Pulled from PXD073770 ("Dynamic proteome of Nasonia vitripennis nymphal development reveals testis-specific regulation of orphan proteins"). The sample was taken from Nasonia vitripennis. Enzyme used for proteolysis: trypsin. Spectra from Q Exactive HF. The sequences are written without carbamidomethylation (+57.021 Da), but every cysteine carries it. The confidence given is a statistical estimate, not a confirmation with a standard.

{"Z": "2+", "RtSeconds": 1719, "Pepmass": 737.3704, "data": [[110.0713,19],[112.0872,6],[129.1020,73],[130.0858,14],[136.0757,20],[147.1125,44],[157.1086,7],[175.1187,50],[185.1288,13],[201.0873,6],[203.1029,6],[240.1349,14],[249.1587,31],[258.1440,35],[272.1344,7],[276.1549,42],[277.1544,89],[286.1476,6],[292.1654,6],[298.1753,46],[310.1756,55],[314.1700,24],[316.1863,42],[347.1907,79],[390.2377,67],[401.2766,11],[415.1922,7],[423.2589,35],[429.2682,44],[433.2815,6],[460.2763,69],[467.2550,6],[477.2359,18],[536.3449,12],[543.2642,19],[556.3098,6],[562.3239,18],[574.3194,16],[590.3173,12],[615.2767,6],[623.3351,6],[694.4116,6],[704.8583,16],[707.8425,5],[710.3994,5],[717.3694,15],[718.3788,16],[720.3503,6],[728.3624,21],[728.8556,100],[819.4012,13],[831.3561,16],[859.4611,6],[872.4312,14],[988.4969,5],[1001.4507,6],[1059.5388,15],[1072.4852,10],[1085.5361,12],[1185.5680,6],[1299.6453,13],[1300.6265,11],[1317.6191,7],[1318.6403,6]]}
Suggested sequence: REEAESEVAALNR - high, 99%
Mods: none; Molecular formula: C59H100N20O24; Error: +2.9 ppm; Cleavages seen: 10 of 12; Observed mass: 1472.726 Da; Residues the ladder does not order: S6-E7, V8-A9
Peak assignments: y1 = 175.12, y8 = 859.46, y9 = 988.50, y10 = 1059.54, y12 = 1317.62, b2 = 286.15, b3 = 415.19, b5 = 615.28, b7 = 831.36, b9 = 1001.45, b10 = 1072.49, b11 = 1185.57, y1-H2O = 157.11, y2-NH3 = 272.13, precursor-H2O++ = 728.36, precursor-NH3++ = 728.86, R-NH3 immonium = 112.09